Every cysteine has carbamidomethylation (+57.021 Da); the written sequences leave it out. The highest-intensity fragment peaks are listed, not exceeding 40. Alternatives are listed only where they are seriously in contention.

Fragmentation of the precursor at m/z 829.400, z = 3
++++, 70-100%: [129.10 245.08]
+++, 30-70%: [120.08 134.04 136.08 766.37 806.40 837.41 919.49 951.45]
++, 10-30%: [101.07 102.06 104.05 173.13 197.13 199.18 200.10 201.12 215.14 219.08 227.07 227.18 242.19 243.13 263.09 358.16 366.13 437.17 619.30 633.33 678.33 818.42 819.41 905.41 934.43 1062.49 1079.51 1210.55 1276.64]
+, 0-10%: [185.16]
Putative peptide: IKSDYAQLLEDMQNAFRSLED
Posterior probability: 99%
Could also be: none found
Modified residues: none | Molecular formula: C107H168N28O38S | Bonds covered: 11 of 20 | Observed mass: 2485.178 Da
What each peak is: imm. Q = 101.07, imm. E = 102.06, imm. M = 104.05, imm. F = 120.08, y1 = 134.04, imm. Y = 136.08, int SL-CO = 173.13, int LL-CO = 199.18, int AQ = 200.10, int SL = 201.12, int LE-CO = 215.14, int LL = 227.18, b2 = 242.19, int LE = 243.13, y2-H2O = 245.08, y2 = 263.09, y3-H2O = 358.16, int SDY = 366.13, int SDYA = 437.17, y5 = 619.30, y6 = 766.37, b7 = 806.40, y7-H2O = 819.41, y7 = 837.41, b8 = 919.49, y8 = 951.45, y9-NH3 = 1062.49, y9 = 1079.51, y10 = 1210.55, b11 = 1276.64

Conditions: Sampled organism(s): Homo sapiens. Fragmentation mode: HCD.